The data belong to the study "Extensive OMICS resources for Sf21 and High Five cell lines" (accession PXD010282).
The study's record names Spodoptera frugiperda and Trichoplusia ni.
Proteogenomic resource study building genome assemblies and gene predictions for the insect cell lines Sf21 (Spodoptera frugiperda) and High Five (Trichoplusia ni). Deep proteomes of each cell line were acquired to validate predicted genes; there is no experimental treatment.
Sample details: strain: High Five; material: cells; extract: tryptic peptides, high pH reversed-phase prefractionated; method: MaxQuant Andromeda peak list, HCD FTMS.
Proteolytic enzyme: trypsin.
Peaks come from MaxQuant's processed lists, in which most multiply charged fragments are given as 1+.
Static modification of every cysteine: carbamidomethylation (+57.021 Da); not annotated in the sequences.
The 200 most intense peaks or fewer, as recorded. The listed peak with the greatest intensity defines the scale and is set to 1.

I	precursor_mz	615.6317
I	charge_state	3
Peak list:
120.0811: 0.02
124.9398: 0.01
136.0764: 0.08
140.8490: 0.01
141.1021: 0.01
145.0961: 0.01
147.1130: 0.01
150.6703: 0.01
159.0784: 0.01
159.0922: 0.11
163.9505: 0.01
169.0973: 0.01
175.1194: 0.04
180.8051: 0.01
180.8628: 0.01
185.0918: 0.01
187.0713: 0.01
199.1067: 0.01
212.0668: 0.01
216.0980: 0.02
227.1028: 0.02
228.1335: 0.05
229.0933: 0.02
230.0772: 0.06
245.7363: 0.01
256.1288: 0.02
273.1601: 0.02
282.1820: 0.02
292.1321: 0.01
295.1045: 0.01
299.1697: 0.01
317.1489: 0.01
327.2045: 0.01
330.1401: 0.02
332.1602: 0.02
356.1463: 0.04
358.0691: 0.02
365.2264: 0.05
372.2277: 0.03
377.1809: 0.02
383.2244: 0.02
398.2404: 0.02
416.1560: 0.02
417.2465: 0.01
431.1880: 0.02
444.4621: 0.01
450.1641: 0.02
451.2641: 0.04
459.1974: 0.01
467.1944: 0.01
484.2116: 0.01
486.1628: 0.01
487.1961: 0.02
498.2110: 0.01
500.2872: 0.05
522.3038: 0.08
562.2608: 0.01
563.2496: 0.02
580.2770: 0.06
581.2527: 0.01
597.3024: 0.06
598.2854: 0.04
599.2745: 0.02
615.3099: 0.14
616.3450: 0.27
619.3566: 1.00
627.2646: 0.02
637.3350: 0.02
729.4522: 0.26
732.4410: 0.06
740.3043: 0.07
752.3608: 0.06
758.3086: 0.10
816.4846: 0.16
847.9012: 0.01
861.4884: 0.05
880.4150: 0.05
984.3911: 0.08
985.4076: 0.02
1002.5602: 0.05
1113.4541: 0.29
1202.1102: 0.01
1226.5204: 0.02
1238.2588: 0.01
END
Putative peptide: FDSHPSSPEELPAYLR - 0.99
Elemental formula: C83H121N21O27; Calculated monoisotopic mass: 1843.8741 Da; Bonds covered: 8 of 15; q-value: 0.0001; Measured neutral mass: 1843.873 Da; Residues the ladder does not order: F1-H4, P5-S7, P8-E9, Y14-L15
Peak annotations:
- 619.3566: y5+
- 1113.4541: b10+
- 758.3086: b7+
- 136.0764: immonium Y
- 522.3038: y4+
- 984.3911: b9+
- 740.3043: b7-H2O+
- 732.4410: y6+
- 861.4884: y7+
- 451.2641: y3+
- 356.1463: PEE internal
- 175.1194: y1+
- 487.1961: b4+
- 120.0811: immonium F
- 282.1820: LPA internal
- 227.1028: PE internal
- 627.2646: PSSPEE internal
- 1226.5204: b11+
- 332.1602: PAY internal
- 199.1067: PE-CO internal
- 185.0918: PS internal
- 459.1974: a4+
- 169.0973: PA internal
- 141.1021: PA-CO internal